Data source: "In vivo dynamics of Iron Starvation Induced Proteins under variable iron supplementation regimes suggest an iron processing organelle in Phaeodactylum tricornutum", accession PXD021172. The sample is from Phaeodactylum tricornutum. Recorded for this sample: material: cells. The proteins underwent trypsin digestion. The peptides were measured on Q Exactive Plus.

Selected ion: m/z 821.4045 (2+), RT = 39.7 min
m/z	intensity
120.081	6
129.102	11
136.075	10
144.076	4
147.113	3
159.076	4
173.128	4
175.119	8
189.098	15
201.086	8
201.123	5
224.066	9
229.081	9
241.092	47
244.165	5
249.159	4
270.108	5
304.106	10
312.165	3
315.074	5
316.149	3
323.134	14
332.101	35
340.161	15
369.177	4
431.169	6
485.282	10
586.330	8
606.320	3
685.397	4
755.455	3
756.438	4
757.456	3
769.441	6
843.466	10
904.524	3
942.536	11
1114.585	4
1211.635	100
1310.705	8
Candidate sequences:
1. [Carbamidomethyl]-NC[Carbamidomethyl]VPGDVSAVTPGGVR, high, 85%
2. other, very low, 15%
PTMs: carbamidomethylation on the N-terminus and carbamidomethylation on C2
Molecular formula: C67H112N22O24S
Calculated monoisotopic mass: 1640.7941 Da
Mass error: +0.2 ppm
Backbone bonds with an ion: 10 of 15
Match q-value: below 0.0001
From protein: Serine hydroxymethyltransferase (PTTT1_LOCUS44092, A0A8J9TKJ8)
Species: Phaeodactylum tricornutum
Observed mass: 1640.794 Da
Stretches of unproven order: N1-C2, G5-D6, P12-V15
Assigned peaks:
120.081	6	?
129.102	11	?
136.075	10	?
144.076	4	a1
147.113	3	?
159.076	4	internal SA
173.128	4	internal VT-CO
175.119	8	y1
189.098	15	?
201.086	8	?
201.123	5	internal VT
224.066	9	?
229.081	9	?
241.092	47	?
244.165	5	?
249.159	4	?
270.108	5	internal PGD
304.106	10	a2
312.165	3	?
315.074	5	b2-NH3
316.149	3	?
323.134	14	?
332.101	35	b2
340.161	15	?
369.177	4	internal VPGD
431.169	6	b3
485.282	10	y5
586.330	8	y6
606.320	3	y13(2+)
685.397	4	y7
755.455	3	?
756.438	4	y8
757.456	3	?
769.441	6	?
843.466	10	y9
904.524	3	?
942.536	11	y10
1114.585	4	y12
1211.635	100	y13
1310.705	8	y14